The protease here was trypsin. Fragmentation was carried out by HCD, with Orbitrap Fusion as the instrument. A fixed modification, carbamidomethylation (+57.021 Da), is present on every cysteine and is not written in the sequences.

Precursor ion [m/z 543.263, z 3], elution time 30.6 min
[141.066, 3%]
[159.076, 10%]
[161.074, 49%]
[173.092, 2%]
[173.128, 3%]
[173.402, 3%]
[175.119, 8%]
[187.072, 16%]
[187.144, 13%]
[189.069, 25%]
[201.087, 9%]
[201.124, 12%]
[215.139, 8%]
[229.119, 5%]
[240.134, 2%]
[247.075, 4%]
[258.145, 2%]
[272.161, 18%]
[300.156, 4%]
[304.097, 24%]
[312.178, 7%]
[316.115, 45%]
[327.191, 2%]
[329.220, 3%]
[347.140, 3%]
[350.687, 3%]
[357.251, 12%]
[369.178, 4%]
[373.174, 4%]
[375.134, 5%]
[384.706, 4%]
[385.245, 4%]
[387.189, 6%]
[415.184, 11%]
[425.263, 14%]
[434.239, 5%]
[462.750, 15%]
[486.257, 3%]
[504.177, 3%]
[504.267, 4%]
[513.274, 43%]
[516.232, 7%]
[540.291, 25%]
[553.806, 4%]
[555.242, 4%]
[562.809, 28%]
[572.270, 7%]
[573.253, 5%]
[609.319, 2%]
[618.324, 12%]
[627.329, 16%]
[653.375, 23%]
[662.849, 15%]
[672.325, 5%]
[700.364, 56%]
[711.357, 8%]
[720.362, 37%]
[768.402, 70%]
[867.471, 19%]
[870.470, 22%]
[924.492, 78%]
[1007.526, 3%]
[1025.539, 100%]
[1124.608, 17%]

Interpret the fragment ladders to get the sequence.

The neutral mass of the precursor (m/z 543.263, 3+) is 1626.767 Da.

y-ion series, C-terminus onward, starting at 19.018 (water plus a proton):
y1 175.119: +156.101 = R
y2 312.178: +137.059 = H
y3 425.263: +113.085 = L/I
y4 540.291: +115.028 = D
y5 653.375: +113.084 = L/I
y6 768.402: +115.027 = D
y7 867.471: +99.069 = V
y8 924.492: +57.021 = G
y9 1025.539: +101.047 = T
y10 1124.608: +99.069 = V
Between the last y ion and the whole peptide (MH+): 503.17 = a gap that this step does not resolve

b ladder, starting at 1.007 for a proton, read from the N-terminus:
b2 189.069: +188.062 = a gap that could be G + M, or S + T
b3 304.097: +115.028 = D
b4 375.134: +71.037 = A
b5 504.177: +129.043 = E

What the steps support is [188.062]DAEVTGVDLDLHR; they leave the rest open. Mass does not tell L from I, so L stands for either.

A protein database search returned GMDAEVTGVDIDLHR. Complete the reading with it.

GM weighs 188.062, for the gap of 188.062.
Its calculated mass is 1626.767 Da, and the precursor gives 1626.767.

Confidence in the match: almost certain, 99%
Annotated peaks: 141.066 -> int. TG-H2O, 159.076 -> int. TG, 161.074 -> a2, 173.092 -> int. AE-CO, 173.128 -> int. VT-CO, 175.119 -> y1, 187.072 -> int. DA, 189.069 -> b2, 201.087 -> int. AE, 201.124 -> int. VT, 229.119 -> int. EV, 240.134 -> int. VTG-H2O, 247.075 -> int. MD, 258.145 -> int. VTG, 300.156 -> int. AEV, 304.097 -> b3, 312.178 -> y2, 316.115 -> int. DAE, 327.191 -> y5^2+, 347.140 -> a4, 373.174 -> int. TGVD, 375.134 -> b4, 384.706 -> y6^2+, 387.189 -> int. EVTG, 415.184 -> int. DAEV, 425.263 -> y3, 434.239 -> y7^2+, 462.750 -> y8^2+, 504.177 -> b5, 504.267 -> y9-H2O^2+, 513.274 -> y9^2+, 540.291 -> y4, 553.806 -> y10-H2O^2+, 562.809 -> y10^2+, 618.324 -> y11-H2O^2+, 627.329 -> y11^2+, 653.375 -> y5, 662.849 -> y12^2+, 711.357 -> y13-H2O^2+, 720.362 -> y13^2+, 768.402 -> y6, 867.471 -> y7, 924.492 -> y8, 1007.526 -> y9-H2O, 1025.539 -> y9, 1124.608 -> y10
Another precursor seems to contribute: TLGIPADELR/2 at m/z 542.80, with 215.139 -> b2, 272.161 -> b3, 385.245 -> b4, 700.364 -> y6, 870.470 -> y8